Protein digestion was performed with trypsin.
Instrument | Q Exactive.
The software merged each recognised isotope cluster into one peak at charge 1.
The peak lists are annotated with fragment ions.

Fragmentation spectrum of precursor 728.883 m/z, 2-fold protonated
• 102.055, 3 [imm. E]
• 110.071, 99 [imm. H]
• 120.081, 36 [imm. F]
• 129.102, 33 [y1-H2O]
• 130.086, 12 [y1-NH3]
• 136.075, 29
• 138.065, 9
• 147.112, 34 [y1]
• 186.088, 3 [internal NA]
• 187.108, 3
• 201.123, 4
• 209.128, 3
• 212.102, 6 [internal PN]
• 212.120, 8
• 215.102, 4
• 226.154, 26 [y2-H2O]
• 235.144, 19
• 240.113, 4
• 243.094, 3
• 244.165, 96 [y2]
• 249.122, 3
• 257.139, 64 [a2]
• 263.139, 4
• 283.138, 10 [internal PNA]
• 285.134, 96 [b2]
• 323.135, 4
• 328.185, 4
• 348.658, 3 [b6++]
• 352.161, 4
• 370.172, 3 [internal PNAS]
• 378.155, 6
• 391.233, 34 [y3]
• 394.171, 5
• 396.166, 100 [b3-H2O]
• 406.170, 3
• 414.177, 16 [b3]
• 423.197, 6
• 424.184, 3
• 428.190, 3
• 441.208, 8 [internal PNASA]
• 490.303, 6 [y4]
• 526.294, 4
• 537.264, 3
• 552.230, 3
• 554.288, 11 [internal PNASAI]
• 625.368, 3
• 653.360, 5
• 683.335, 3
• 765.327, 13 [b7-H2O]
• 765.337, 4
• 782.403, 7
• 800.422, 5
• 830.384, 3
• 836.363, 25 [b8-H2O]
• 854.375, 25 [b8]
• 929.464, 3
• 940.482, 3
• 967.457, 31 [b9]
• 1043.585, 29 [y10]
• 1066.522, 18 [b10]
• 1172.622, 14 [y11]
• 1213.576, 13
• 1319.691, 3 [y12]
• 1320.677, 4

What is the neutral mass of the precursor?
1455.751 Da, found by subtracting 1.00728 from the m/z and multiplying the difference by 2.

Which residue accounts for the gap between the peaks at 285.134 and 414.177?
The residue matching the gap of 129.043 is glutamate (E), residue mass 129.043.

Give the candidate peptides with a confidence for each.
HFEPNASAIVFPK (99%)

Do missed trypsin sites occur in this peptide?
Missed cleavages: none.